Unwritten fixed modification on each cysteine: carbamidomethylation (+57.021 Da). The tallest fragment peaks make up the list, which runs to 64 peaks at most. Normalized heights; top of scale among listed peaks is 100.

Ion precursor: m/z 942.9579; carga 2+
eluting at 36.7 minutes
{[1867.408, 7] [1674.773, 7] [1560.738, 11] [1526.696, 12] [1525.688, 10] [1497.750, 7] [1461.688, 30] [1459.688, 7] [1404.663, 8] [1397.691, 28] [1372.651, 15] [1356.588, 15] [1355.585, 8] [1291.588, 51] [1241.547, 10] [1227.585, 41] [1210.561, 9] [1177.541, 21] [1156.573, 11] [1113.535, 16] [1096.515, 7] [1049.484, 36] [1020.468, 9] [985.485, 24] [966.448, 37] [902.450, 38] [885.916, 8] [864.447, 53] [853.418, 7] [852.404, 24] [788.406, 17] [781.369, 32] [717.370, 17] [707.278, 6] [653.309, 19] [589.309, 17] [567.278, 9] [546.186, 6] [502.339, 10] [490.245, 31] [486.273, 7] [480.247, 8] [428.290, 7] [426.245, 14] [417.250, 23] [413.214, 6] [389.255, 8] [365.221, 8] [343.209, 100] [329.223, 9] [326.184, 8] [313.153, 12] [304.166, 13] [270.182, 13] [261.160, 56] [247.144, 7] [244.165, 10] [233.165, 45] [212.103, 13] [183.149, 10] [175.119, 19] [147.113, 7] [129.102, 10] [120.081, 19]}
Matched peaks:
| m/z | ion |
|---|---|
| 175.119 | y(1) +R |
| 343.209 | y(3) +PA |
| 490.245 | y(4) +M(ox) |
| 653.309 | y(5) +Y |
| 781.369 | y(6) +Q |
| 852.404 | y(7) +A |
| 966.448 | y(8) +N |
| 1241.547 | y(10) +QM(ox) |
| 1355.585 | y(11) +N |
| 1525.688 | y(13) +GL |
| 261.160 | b(2) +LF |
| 417.250 | b(4) +VG |
| 326.184 | y(3)-NH3 |
| 426.245 | y(4)-CH4SO |
| 589.309 | y(5)-CH4SO |
| 717.370 | y(6)-CH4SO |
| 788.406 | y(7)-CH4SO |
| 1049.484 | y(9)-CH4SO |
| 1177.541 | y(10)-CH4SO |
| 1291.588 | y(11)-CH4SO |
| 1461.688 | y(13)-CH4SO |
| 902.450 | b(8)-NH3 |
| 233.165 | a(2) |
| 389.255 | a(4) |
| 247.144 | internal FV |
| 270.182 | internal VGL |
| 304.166 | internal FVG |
| 413.214 | internal GLNQ |
| 120.081 | immonium F |
| 1526.696 | y(13) M+1 |
Proposed peptides:
#1 LFVGLNQM(ox)NAQYM(ox)PAR, probability 0.99
Chemical formula: C82H129N23O24S2; Calculated monoisotopic mass: 1883.9022 Da; Cleavages seen: 12 of 15; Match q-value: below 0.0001; Observed mass: 1883.901 Da
Apparently also in the isolation window: LPNTSSEYQPISSDFAK [z=2] - y(1) 147.113, y(3) 365.221, y(4) 480.247, y(5) 567.278, y(8) 864.447, b(9) 1020.468, b(13) 1404.663

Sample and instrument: In terms of species, the sample is from Prevotella intermedia ATCC 25611 = DSM 20706. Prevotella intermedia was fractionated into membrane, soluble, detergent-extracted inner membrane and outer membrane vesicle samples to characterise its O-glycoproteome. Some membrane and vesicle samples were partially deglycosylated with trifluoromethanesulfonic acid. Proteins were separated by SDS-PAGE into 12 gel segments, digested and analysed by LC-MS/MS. Recorded for this sample: strain: ATCC 25611. Protein cleavage by trypsin. Instrument used: Orbitrap Fusion Lumos.